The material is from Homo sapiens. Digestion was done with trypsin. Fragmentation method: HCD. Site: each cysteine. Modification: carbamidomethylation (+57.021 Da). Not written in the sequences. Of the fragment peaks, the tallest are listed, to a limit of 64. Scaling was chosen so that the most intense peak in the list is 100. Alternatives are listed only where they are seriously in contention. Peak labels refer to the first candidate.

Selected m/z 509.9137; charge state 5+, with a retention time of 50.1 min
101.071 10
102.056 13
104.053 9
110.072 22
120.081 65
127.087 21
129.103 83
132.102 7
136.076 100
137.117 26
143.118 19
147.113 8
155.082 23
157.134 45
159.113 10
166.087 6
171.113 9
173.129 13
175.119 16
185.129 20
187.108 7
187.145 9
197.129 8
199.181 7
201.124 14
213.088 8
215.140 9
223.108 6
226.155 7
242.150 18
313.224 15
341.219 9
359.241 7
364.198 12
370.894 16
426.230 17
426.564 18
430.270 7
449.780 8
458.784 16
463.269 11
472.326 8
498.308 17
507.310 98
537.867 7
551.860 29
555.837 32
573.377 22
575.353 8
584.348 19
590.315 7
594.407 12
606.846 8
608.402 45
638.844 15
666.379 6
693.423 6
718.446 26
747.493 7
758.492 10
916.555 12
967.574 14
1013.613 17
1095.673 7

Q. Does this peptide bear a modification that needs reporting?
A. None.

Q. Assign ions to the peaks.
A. 127.087 internal-GP-CO | 136.076 imm(Y) | 143.118 internal-IG-CO | 155.082 internal-GP | 157.134 a2 | 171.113 internal-IG | 175.119 y1 | 185.129 b2 | 187.145 internal-TL-CO | 197.129 internal-TL-H2O | 215.140 internal-TL | 226.155 b5-H2O++ | 242.150 b3 | 313.224 a4 | 341.219 b4 | 359.241 y3 | 370.894 y11+++ | 430.270 y8++ | 449.780 y9-H2O++ | 458.784 y9++ | 472.326 y4 | 498.308 y10-H2O++ | 507.310 y10++ | 551.860 b11++ | 555.837 y11++ | 573.377 y5 | 584.348 y12++ | 608.402 b12++ | 718.446 b14++ | 758.492 y7 | 916.555 y9 | 1013.613 y10

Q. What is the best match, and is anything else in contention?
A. AIGVKPPRGILLYGPPGTGKTLIAR
P(correct): 0.99

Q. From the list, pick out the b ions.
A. b2, b3, b4, b11, b12 and b14.

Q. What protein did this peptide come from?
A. Transitional endoplasmic reticulum ATPase (VCP, P55072), residues 232 to 256.

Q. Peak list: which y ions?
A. y1, y3, y4, y5, y7, y8, y9, y10, y11 and y12.